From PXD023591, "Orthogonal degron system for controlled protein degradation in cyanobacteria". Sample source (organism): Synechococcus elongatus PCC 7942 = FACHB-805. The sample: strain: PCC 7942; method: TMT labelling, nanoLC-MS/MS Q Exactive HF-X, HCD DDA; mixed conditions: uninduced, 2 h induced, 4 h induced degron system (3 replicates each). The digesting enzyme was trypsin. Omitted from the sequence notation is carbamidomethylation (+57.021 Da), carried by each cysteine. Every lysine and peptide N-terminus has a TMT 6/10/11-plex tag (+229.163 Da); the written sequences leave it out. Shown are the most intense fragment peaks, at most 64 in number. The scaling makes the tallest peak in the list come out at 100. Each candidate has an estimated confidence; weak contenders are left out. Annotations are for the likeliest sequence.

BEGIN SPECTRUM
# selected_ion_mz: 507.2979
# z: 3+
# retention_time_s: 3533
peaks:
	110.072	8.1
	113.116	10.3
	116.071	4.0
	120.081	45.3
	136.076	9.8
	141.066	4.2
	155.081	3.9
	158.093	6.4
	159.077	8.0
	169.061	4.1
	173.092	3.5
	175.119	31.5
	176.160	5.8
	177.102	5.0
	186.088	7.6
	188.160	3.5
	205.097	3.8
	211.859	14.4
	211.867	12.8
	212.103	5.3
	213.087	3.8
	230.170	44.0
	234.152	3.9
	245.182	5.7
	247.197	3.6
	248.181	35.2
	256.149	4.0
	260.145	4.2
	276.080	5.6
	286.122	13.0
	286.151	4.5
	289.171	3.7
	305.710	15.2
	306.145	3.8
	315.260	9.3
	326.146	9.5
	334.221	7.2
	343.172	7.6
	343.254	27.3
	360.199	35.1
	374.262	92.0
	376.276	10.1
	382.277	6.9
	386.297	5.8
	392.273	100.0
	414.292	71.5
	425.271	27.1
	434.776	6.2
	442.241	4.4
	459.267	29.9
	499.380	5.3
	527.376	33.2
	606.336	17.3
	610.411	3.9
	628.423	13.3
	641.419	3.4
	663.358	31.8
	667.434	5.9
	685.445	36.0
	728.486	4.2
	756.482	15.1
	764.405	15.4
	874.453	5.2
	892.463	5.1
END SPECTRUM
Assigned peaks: b2 = 414.292; F immonium = 120.081; intact tag = 230.170; b5 = 685.445; y3 = 360.199; b3 = 527.376; y6 = 663.358; y1 = 175.119; y4 = 459.267; b1 = 343.254; y5 = 606.336; y7 = 764.405; b6 = 756.482; b4 = 628.423; a1 = 315.260; TG internal = 159.077; GQ internal = 186.088; y3-NH3 = 343.172; y1-NH3 = 158.093; b5-H2O = 667.434; a2 = 386.297; a3 = 499.380; y9-H2O = 874.453; y9 = 892.463; GF-CO internal = 177.102; y2-NH3 = 286.151; y4-NH3 = 442.241; TG-H2O internal = 141.066; a6 = 728.486; b4-H2O = 610.411; AT-H2O internal = 155.081; TGF internal = 306.145; GF internal = 205.097; AT internal = 173.092
Candidate peptides: {"IAITGATGFVGQR": "99%"}
Molecular formula: C65[13C]4H115N18[15N]O19 | Error: -0.2 ppm | Protein match: Cell division inhibitor (SEA0049, Q8GIS3) | Location: 3-15 | Order not fixed by the main ion series: G11-Q12